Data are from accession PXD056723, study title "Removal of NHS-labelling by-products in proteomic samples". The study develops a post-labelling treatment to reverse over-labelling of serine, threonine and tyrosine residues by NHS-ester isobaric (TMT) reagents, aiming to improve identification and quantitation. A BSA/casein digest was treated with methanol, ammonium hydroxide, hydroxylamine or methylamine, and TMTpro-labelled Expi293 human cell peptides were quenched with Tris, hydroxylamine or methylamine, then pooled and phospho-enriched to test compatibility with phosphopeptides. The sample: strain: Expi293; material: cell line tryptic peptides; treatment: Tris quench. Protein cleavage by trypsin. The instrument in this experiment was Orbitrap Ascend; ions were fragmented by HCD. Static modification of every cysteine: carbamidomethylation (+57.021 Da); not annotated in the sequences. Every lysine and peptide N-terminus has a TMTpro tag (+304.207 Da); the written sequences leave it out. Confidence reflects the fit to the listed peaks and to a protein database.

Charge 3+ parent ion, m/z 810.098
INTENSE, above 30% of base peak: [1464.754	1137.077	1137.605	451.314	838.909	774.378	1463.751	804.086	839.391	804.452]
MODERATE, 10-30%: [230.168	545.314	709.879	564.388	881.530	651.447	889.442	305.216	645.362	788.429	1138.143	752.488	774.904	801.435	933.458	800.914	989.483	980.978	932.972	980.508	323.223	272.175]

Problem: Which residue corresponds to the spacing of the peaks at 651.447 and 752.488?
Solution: Observed difference: 101.041. Matching residue: threonine (T). Residue mass: 101.048.

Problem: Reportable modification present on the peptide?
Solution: No reportable modification.

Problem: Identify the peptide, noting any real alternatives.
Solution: SRLEVAEAEEEETSIK
Reliability: 99%
Next best: none found

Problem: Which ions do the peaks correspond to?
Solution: tag ion 305.216 | y1 451.314 | b7²⁺ 545.314 | b9²⁺ 645.362 | y3 651.447 | b10²⁺ 709.879 | y4 752.488 | b12²⁺ 838.909 | y5 881.530 | b13²⁺ 889.442 | b14²⁺ 932.972 | b15-H2O²⁺ 980.508 | b15-NH3²⁺ 980.978 | b15²⁺ 989.483

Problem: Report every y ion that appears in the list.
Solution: y1, y3, y4 and y5.